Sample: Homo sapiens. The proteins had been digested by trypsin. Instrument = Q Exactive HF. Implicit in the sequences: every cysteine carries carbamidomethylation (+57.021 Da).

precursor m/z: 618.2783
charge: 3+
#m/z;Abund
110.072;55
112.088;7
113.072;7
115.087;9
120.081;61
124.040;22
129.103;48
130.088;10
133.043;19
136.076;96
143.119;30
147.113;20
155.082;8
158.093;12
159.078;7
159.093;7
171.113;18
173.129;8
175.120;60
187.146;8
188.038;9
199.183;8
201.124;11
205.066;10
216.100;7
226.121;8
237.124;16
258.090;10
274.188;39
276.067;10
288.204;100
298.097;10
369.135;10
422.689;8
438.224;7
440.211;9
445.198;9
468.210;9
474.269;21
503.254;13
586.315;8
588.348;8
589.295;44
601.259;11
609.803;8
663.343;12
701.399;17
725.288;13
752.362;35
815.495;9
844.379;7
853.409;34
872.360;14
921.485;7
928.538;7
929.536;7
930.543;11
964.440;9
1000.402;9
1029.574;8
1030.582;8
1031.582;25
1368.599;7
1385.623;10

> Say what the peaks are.
175.12: y1 | 288.20: y2 | 474.27: y4 | 589.30: y5 | 752.36: y6 | 853.41: y7 | 1385.62: y11 | 171.11: b2 | 468.21: b4 | 725.29: b6 | 872.36: b7 | 158.09: y1-NH3 | 964.44: y8-NH3 | 1368.60: y11-NH3 | 143.12: a2 | 440.21: a4 | 258.09: internal-PC | 298.10: internal-CH | 369.14: internal-ACH | 110.07: immonium H | 112.09: immonium R-NH3 | 120.08: immonium F | 133.04: immonium C(cam) | 136.08: immonium Y

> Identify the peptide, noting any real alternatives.
VACHPCFQTYDADLR
Estimated probability: 0.99
Alternatives: -

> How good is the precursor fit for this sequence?
Calc. m/z 618.2750, error +5.3 ppm.

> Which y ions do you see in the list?
y1, y2, y4, y5, y6, y7 and y11.

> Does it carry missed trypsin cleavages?
It has none.

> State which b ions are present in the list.
b2, b4, b6 and b7.